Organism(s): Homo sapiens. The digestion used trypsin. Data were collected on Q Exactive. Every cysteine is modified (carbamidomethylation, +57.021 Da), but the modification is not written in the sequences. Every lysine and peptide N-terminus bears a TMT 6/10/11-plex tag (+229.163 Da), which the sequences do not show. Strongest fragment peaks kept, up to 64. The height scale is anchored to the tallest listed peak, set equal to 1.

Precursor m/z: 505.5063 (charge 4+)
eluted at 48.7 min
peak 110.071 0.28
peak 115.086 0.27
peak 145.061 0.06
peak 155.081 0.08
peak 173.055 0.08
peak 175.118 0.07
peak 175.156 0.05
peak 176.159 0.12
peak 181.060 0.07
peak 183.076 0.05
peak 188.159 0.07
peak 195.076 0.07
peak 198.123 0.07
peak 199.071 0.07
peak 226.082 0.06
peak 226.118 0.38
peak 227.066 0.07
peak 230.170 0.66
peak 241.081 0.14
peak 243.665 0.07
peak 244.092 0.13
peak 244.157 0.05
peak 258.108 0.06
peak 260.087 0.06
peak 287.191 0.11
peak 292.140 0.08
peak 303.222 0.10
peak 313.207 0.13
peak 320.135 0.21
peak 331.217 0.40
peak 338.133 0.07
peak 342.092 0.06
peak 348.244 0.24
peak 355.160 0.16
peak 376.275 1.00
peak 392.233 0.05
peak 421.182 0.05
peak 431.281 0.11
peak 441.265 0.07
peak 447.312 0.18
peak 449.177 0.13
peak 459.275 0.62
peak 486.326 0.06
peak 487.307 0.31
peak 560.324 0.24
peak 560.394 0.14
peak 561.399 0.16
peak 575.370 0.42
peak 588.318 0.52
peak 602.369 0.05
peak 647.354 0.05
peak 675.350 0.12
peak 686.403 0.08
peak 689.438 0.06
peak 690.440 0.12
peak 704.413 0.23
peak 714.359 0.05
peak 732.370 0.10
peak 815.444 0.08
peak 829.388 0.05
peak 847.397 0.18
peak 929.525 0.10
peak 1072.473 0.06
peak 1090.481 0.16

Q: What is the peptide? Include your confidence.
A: TQESGDQDPQEAQK
How sure: 99%
Runners-up: n/a

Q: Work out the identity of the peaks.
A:
| m/z | ion |
|---|---|
| 145.06 | int SG |
| 173.06 | int GD |
| 198.12 | int PQ-28 |
| 226.12 | int PQ |
| 230.17 | whole tag |
| 244.09 | int DQ |
| 244.16 | y(2)-17^2 |
| 258.11 | int QE |
| 260.09 | int SGD |
| 303.22 | a(1) |
| 331.22 | b(1) |
| 355.16 | int PQE |
| 376.28 | y(1) |
| 431.28 | a(2) |
| 441.27 | b(2)-18 |
| 459.28 | b(2) |
| 486.33 | y(2)-18 |
| 487.31 | y(2)-17 |
| 560.32 | a(3) |
| 575.37 | y(3) |
| 588.32 | b(3) |
| 647.35 | a(4) |
| 675.35 | b(4) |
| 686.40 | y(4)-18 |
| 704.41 | y(4) |
| 714.36 | b(5)-18 |
| 732.37 | b(5) |
| 815.44 | y(5)-17 |
| 829.39 | b(6)-18 |
| 847.40 | b(6) |
| 929.53 | y(6) |
| 1072.47 | b(8)-18 |
| 1090.48 | b(8) |